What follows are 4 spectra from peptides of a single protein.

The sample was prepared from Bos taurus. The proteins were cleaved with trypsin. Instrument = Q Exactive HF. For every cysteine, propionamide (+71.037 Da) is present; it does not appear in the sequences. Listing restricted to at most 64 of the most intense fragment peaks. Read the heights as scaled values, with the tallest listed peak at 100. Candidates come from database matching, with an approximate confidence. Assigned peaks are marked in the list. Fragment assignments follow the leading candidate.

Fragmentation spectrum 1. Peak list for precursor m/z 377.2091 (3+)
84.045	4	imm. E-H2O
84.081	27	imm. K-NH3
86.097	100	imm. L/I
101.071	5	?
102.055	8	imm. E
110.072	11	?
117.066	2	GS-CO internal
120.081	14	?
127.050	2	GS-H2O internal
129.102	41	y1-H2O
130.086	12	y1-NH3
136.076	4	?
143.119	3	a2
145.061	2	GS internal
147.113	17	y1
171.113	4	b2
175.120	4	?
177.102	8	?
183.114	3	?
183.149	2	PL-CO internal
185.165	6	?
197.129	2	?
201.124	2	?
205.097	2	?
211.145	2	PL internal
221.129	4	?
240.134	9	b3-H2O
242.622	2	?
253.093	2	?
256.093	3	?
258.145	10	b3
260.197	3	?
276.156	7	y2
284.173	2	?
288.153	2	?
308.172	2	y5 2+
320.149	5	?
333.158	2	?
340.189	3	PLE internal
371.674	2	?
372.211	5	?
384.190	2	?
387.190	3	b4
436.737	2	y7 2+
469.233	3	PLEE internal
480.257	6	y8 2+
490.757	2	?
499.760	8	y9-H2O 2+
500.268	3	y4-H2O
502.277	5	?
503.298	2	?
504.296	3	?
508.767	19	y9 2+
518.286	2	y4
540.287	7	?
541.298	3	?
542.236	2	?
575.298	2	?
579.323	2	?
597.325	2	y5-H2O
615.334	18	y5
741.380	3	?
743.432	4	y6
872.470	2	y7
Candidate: IGSEKPLEEK
Est. probability: 99%

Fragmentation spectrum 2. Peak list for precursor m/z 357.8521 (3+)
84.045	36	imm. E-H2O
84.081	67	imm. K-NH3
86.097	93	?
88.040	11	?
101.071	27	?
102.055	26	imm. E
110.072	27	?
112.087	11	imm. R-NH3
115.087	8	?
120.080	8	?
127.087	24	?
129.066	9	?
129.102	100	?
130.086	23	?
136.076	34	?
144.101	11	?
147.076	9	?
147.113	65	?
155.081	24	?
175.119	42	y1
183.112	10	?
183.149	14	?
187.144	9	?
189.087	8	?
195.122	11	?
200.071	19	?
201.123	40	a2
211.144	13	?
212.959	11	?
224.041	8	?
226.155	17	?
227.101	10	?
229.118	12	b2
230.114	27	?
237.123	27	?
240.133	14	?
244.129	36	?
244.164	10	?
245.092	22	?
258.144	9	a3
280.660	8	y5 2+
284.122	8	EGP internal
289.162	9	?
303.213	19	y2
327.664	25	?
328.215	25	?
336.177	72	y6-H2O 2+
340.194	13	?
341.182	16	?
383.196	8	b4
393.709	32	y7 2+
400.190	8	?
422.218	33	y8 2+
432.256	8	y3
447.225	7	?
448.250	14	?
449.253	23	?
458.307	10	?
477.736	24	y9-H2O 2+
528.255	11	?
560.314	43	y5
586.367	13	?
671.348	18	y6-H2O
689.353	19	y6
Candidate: VEGPEGAEKR
Est. probability: 99%

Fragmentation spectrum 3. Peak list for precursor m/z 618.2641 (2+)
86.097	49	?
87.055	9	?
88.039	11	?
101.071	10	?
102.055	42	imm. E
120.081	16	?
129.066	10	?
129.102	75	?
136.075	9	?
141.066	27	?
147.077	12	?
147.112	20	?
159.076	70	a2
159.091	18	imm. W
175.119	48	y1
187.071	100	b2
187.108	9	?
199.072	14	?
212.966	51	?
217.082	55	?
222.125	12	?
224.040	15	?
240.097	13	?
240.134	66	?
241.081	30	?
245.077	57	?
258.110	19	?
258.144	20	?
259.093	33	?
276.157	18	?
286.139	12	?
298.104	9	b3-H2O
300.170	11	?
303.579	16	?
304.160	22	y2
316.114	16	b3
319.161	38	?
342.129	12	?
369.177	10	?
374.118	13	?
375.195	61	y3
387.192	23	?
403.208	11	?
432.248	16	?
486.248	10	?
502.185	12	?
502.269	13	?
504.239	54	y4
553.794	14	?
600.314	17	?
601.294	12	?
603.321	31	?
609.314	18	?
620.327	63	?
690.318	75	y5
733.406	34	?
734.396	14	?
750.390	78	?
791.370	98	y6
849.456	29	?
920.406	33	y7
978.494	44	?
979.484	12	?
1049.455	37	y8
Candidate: GEEETWEAER
Est. probability: 99%

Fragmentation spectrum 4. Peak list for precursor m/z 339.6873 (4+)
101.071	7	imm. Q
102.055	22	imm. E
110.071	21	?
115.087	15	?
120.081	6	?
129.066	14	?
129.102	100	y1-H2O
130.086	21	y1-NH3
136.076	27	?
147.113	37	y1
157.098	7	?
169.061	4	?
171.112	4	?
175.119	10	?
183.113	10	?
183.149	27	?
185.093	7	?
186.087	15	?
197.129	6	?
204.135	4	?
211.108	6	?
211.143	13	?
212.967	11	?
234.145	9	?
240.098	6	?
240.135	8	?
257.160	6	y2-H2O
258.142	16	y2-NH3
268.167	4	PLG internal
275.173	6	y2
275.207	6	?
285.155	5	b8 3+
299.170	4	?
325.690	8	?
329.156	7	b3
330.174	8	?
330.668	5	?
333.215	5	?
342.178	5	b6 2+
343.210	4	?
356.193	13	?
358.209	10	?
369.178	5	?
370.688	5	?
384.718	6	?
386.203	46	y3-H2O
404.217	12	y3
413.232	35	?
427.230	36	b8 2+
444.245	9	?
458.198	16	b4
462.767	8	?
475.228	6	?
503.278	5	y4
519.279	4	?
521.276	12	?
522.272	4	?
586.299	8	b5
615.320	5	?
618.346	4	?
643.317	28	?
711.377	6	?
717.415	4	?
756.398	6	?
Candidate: GRDEKPLGVEQK
Est. probability: 99%

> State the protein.
Paralemmin 3 (PALM3, A0A3Q1LZW1).

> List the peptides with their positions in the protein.
GEEETWEAER (398-407), VEGPEGAEKR (410-419), GRDEKPLGVEQK (484-495), IGSEKPLEEK (524-533).

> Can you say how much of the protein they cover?
The coverage comes to 42 of 762 residues, or 6%.